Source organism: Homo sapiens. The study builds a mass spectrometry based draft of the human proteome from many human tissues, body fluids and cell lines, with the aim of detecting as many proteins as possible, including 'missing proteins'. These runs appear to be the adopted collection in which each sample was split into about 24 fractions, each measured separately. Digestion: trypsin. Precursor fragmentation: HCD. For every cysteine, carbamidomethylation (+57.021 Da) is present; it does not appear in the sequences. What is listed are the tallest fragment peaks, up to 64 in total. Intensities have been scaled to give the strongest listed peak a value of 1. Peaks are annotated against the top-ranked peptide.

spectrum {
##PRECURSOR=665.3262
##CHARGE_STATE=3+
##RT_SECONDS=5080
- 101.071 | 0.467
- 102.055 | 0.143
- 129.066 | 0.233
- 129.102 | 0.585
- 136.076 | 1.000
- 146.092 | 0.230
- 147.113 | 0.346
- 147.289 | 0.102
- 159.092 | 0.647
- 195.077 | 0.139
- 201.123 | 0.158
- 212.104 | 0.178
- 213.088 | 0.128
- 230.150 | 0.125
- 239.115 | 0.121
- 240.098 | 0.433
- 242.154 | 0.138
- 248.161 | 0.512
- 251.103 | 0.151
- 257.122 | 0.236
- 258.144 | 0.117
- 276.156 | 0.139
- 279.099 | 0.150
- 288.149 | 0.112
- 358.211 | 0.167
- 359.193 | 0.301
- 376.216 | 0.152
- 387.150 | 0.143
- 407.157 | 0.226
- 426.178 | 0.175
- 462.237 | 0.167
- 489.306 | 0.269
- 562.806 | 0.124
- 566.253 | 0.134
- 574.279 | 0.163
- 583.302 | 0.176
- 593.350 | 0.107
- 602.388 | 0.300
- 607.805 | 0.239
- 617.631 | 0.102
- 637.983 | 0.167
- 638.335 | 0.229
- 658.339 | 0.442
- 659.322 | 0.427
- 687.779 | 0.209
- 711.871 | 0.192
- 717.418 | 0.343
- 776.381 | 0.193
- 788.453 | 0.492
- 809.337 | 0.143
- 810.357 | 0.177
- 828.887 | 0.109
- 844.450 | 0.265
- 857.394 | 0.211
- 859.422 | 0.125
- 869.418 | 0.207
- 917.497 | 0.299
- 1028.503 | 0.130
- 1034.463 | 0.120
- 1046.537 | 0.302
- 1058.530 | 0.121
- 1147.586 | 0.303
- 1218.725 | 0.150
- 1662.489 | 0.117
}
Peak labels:
ion	m/z
y1	147.113
y2	248.161
y3	376.216
y4	489.306
y5	602.388
y6	717.418
y7	788.453
y8	917.497
y9	1046.537
y10	1147.586
y11++	638.335
y12++	711.871
y13++	776.381
y14++	869.418
b2	257.122
y1-H2O	129.102
y2-H2O	230.150
y3-H2O	358.211
y3-NH3	359.193
b2-H2O	239.115
b2-NH3	240.098
b3-NH3	426.178
b11-H2O++	687.779
a1	101.071
precursor-H2O+++	659.322
imm. E	102.055
imm. W	159.092
Candidate: QQWEM[Oxidation]KTEEADLLQTK, fairly high
Modifications: oxidation on M5 | Error: +5.3 ppm | Source protein: Structural maintenance of chromosomes protein 2 (SMC2, O95347) | Location: 717-732 | Species: Homo sapiens | Precursor neutral mass: 1992.957 Da | Order not fixed by the main ion series: none